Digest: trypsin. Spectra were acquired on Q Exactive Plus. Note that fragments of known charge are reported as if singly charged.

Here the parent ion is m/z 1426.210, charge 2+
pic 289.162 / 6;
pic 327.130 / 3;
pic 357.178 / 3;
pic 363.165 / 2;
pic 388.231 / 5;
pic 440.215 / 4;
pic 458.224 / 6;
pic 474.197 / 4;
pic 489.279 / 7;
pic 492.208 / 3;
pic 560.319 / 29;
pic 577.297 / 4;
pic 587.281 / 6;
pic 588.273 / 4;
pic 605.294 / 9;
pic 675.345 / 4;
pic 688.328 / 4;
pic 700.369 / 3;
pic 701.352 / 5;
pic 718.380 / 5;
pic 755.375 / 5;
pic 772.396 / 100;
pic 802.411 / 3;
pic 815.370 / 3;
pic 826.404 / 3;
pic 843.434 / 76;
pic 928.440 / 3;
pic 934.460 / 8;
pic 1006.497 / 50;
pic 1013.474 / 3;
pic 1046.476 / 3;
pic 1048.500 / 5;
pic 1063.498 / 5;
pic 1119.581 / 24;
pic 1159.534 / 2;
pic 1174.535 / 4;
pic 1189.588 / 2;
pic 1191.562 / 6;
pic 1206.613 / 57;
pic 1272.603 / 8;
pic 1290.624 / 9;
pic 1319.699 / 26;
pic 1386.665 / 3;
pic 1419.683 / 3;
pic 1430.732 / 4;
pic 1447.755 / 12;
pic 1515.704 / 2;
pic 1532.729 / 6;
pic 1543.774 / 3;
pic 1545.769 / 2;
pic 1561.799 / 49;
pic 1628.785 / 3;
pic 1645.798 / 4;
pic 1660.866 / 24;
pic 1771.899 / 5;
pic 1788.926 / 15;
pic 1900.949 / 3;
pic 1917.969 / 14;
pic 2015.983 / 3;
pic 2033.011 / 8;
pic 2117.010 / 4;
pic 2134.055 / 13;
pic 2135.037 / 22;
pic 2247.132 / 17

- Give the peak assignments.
  289.162 [y2] | 357.178 [b3] | 363.165 [int. NTF] | 388.231 [y3] | 440.215 [b4-H2O] | 458.224 [b4] | 489.279 [y4] | 492.208 [int. ENTF] | 560.319 [y5] | 577.297 [a5] | 587.281 [b5-H2O] | 588.273 [b5-NH3] | 605.294 [b5] | 675.345 [y6] | 700.369 [b6-H2O] | 701.352 [b6-NH3] | 718.380 [b6] | 755.375 [y7-NH3] | 772.396 [y7] | 826.404 [y8-NH3] | 843.434 [y8] | 934.460 [b8] | 1006.497 [y9] | 1046.476 [b9-NH3] | 1063.498 [b9] | 1119.581 [y10] | 1174.535 [b10-NH3] | 1189.588 [y11-NH3] | 1191.562 [b10] | 1206.613 [y11] | 1272.603 [b11-H2O] | 1290.624 [b11] | 1319.699 [y12] | 1386.665 [b12-H2O] | 1430.732 [y13-NH3] | 1447.755 [y13] | 1515.704 [b13-NH3] | 1532.729 [b13] | 1561.799 [y14] | 1628.785 [b14-NH3] | 1645.798 [b14] | 1660.866 [y15] | 1771.899 [y16-NH3] | 1788.926 [y16] | 1900.949 [y17-NH3] | 1917.969 [y17] | 2015.983 [y18-NH3] | 2033.011 [y18] | 2117.010 [y19-NH3] | 2134.055 [y19] | 2247.132 [y20]

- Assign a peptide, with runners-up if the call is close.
  * IENTFLTDEQVNQLSLYAPDATVNR (confidence 99%)

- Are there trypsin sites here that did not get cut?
  Zero missed sites.

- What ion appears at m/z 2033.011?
  The peak at m/z 2033.011 is y18: the last 18 residues (DEQVNQLSLYAPDATVNR), charge 1+.